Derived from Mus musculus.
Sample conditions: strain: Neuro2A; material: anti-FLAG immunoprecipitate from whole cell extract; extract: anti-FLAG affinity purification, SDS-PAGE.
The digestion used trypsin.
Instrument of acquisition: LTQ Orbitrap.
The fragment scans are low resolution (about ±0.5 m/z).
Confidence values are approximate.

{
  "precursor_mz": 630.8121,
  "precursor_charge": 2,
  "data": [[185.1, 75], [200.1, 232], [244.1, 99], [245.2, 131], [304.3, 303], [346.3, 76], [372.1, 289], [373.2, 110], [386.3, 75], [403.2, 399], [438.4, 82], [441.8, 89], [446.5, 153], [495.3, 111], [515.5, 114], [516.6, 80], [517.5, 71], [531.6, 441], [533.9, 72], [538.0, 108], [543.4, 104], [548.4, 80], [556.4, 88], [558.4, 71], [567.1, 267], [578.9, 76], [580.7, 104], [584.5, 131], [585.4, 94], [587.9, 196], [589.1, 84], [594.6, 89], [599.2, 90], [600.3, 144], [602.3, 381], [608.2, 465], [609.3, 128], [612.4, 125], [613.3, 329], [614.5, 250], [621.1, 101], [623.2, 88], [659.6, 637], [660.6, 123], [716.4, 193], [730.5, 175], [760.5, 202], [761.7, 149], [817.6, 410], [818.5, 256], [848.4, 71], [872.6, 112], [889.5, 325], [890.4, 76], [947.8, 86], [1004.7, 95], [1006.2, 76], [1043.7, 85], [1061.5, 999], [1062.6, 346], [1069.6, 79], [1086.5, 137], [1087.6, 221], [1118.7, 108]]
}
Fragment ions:
y2 +ER	304.3
y3 +V	403.2
y6 +GAK	659.6
y7 +T	760.5
y8 +E	889.5
y9 +D	1004.7
y10 +G	1061.5
y11++ +A	567.1
b2 +(+57.02)-AA	200.1
b4 +GD	372.1
b8	730.5
b11 +KVE	1086.5
y3-NH3	386.3
b11-NH3	1069.6
y4 or y10++	531.6
y5-H2O or b6-H2O	584.5
y5 or b6	602.3
y6 isotope	660.6
y8 isotope	890.4
y10 isotope	1062.6
Leading candidate: (+57.02)-AAGDETGAKVER [very likely]
Modified residues: carbamidomethylation on the N-terminus; Elemental formula: C50H85N17O21; Precursor mass error: -0.7 ppm; Share of listed intensity explained: 49%; Bond coverage: 10 of 11; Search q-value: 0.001; Neutral mass: 1259.610 Da